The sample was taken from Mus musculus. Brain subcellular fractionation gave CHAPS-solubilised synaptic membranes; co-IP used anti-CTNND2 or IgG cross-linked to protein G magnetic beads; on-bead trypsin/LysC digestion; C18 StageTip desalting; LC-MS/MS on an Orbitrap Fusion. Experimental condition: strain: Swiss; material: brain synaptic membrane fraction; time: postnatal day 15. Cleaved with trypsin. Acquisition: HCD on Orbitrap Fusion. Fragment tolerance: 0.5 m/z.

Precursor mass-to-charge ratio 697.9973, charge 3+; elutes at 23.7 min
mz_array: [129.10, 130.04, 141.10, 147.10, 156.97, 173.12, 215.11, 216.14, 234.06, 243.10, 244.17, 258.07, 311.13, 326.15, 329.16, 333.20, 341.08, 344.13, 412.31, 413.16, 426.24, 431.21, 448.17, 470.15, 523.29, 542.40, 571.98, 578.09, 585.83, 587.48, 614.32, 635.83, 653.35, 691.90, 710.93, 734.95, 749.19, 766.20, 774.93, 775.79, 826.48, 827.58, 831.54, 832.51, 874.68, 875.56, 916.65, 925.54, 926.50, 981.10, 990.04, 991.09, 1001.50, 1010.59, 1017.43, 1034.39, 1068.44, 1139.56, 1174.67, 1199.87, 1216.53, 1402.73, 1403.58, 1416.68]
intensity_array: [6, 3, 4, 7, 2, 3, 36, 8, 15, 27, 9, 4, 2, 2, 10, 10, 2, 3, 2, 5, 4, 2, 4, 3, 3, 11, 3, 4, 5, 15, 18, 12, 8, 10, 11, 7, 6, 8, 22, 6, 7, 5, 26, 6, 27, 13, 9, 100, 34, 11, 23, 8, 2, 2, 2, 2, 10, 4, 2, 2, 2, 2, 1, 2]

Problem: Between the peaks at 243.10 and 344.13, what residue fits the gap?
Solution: It works out to 101.03, which fits threonine (T) (residue mass 101.05).

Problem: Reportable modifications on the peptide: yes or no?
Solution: Nope.

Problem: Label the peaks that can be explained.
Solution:
y1 147.10
y2 234.06
y3 333.20
y4 448.17
y10 1034.39
y12++ 653.35
y13++ 710.93
y14++ 774.93
y15++ 831.54
y16++ 874.68
y17++ 925.54
y18++ 990.04
b2 243.10
b3 344.13
y1-H2O 129.10
y10-NH3 1017.43
y17-H2O++ 916.65
y18-H2O++ 981.10
b3-H2O 326.15
b4-H2O 413.16
a2 215.11
precursor-H2O+++ 691.90

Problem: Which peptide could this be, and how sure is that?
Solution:
1. LETSLQDRDQGGSQEDVSK: 99%

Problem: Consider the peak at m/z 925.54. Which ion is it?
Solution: For m/z 925.54, the assignment is y17++: the last 17 residues (TSLQDRDQGGSQEDVSK), charge 2+.